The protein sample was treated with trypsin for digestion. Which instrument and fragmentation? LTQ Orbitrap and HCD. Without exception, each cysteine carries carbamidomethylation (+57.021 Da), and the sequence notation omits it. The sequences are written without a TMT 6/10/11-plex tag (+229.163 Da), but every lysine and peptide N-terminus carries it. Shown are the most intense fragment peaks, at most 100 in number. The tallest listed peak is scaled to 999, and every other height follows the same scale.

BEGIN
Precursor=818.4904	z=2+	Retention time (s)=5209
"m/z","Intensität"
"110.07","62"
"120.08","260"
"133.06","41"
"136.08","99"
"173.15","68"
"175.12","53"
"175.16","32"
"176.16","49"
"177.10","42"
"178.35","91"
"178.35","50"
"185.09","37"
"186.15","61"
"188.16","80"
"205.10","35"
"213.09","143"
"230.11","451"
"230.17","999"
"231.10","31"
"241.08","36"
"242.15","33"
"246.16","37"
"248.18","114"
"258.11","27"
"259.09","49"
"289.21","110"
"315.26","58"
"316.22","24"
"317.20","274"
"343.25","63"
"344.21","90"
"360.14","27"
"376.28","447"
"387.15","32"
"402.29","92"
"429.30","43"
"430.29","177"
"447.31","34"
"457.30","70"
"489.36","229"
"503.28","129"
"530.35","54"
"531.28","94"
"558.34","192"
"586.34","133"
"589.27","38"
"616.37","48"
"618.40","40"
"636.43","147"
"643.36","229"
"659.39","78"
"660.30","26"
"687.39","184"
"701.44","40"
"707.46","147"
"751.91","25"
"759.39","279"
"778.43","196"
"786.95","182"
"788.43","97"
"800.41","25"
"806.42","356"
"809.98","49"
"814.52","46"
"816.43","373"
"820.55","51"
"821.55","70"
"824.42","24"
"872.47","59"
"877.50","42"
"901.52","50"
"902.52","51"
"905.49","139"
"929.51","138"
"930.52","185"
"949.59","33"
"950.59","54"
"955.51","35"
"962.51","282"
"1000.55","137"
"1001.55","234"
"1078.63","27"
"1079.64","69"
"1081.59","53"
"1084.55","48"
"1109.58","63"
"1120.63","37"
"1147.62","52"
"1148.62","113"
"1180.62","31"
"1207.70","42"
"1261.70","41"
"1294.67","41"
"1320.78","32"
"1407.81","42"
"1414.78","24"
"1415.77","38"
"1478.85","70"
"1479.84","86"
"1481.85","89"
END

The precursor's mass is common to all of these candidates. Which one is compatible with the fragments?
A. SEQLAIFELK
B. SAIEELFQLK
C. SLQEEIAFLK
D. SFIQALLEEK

Option C. b and y ions matched to peaks: 7 for A, 4 for B, 15 for C and 2 for D.

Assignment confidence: secure, 99%
Annotated peaks: immonium F (120.08), whole tag (230.17), a1 (289.21), b1 (317.20), y1 (376.28), internal-QEE (387.15), a2 (402.29), b2 (430.29), y2 (489.36), a3 (530.35), b3 (558.34), y3 (636.43), a4 (659.39), b4 (687.39), y4 (707.46), a5 (788.43), precursor-NH3^2+ (809.98), b5 (816.43), y5 (820.55), a6 (901.52), a6 13C (902.52), b6 (929.51), y6 (949.59), b7 (1000.55), y7 (1078.63), b8 (1147.62)